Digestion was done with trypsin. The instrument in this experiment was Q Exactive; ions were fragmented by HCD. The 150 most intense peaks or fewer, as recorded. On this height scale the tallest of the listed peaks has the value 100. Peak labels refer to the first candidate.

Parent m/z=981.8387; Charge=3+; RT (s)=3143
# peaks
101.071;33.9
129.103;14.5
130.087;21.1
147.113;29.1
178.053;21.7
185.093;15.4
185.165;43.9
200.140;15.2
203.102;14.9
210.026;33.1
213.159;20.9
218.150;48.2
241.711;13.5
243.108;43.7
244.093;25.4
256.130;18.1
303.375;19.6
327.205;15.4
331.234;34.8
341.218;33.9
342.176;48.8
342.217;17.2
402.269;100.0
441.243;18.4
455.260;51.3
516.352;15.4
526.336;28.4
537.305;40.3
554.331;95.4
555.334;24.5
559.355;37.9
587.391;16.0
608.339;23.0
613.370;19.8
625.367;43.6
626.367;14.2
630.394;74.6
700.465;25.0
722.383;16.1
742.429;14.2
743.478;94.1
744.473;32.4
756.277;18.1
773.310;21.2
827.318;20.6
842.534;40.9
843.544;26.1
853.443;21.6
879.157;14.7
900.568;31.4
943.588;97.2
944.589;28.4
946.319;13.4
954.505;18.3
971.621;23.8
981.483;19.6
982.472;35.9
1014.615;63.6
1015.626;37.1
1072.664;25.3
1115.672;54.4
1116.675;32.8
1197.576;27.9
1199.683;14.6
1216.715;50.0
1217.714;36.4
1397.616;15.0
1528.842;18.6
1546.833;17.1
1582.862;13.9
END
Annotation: 402.269 [y4]; 943.588 [y9]; 554.331 [b5]; 743.478 [y7]; 630.394 [y6]; 1014.615 [y10]; 1115.672 [y11]; 455.260 [b4]; 1216.715 [y12]; 342.176 [internal-VQN]; 218.150 [y2]; 185.165 [a2]; 243.108 [internal-QN]; 625.367 [b6]; 842.534 [y8]; 537.305 [b5-17]; 559.355 [y5]; 1015.626 [y10+i]; 1217.714 [y12+i]; 331.234 [y3]; 101.071 [imm Q]; 341.218 [b3]; 1116.675 [y11+i]; 147.113 [y1]; 526.336 [a5]; 944.589 [y9+i]; 1197.576 [b11]; 843.544 [y8+i]; 244.093 [internal-NE]; 555.334 [b5+i]; 608.339 [b6-17]; 853.443 [b8]; 130.087 [y1-17]; 213.159 [b2]; 613.370 [y6-17]; 1528.842 [y16-18]; 441.243 [internal-VQNV]; 954.505 [b9]; 1546.833 [y16]; 722.383 [b7-17]; 185.093 [internal-TT-18]; 200.140 [y2-18]; 203.102 [internal-TT]; 1199.683 [y12-17]; 129.103 [y1-18]; 626.367 [b6+i]
Top candidate: LVQNVANNTNEEAGDGTTTATVLAR[+0.9840]AIAK, 90%
Mods: citrullination on R25 | Chemical formula: C122H207N37O47 | Calculated monoisotopic mass: 2942.4945 Da | Explained intensity: 78% | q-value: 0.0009 | Observed mass: 2942.494 Da | Order taken from the database: L1-V2, N10-E11, E12-A13, G14-T17